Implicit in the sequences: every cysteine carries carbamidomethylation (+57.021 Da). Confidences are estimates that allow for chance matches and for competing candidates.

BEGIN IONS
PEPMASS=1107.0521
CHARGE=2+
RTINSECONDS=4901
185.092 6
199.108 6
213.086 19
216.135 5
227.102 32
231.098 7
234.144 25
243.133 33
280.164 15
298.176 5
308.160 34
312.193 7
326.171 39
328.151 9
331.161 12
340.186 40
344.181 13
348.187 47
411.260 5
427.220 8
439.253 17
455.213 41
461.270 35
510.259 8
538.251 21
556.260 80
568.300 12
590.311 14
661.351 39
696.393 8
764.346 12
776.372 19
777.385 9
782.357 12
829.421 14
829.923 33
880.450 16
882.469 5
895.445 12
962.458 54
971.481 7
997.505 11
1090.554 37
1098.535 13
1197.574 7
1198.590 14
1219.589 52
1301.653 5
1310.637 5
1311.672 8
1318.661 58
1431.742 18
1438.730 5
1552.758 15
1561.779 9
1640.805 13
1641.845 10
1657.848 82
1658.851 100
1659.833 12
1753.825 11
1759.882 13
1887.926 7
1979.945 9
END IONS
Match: [Gln->pyro-Glu]-QTLETPEIVEKWDAEINSK (secure)
Modifications: cyclisation to pyroglutamate on the N-terminus
Precursor error: -0.1 ppm
Matched intensity: 84%
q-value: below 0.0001
Protein match: glycine--tRNA ligase (SMACR_08842, A0A8S8ZGD1)
Protein positions: 478-496
Order taken from the database: Q1-T2, P6-E7, S18-K19
Assigned peaks: a2 (185.092), internal-TP (199.108), b2 (213.086), y2-H2O (216.135), internal-PE (227.102), internal-ET (231.098), y2 (234.144), internal-LE (243.133), a3 (298.176), b3-H2O (308.160), b3 (326.171), internal-ETP (328.151), y3-NH3 (331.161), internal-PEI (340.186), internal-TLE (344.181), y3 (348.187), a4 (427.220), internal-PEIV (439.253), b4 (455.213), y4 (461.270), b5-H2O (538.251), b5 (556.260), internal-PEIVE (568.300), y5 (590.311), y6 (661.351), internal-PEIVEK (696.393), b7-H2O (764.346), y7 (776.372), b7 (782.357), y14++ (829.421), b8 (895.445), y8 (962.458), y9 (1090.554), parent-NH3++ (1098.535), y10 (1219.589), y11 (1318.661), y12 (1431.742), b13 (1552.758), y14-NH3 (1640.805), y14 (1657.848), y14 13C (1658.851), y16 (1887.926), b17 (1979.945)

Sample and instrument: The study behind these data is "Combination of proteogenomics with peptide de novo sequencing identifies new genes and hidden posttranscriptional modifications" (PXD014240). This one is from Sordaria macrospora. Sample conditions: strain: R19027 (wild type); genotype: wild type; genome: PRJNA391581; material: mycelium; time: 7 days; medium: BMM liquid medium; method: trypsin digestion, pH 8. The sample was digested using trypsin.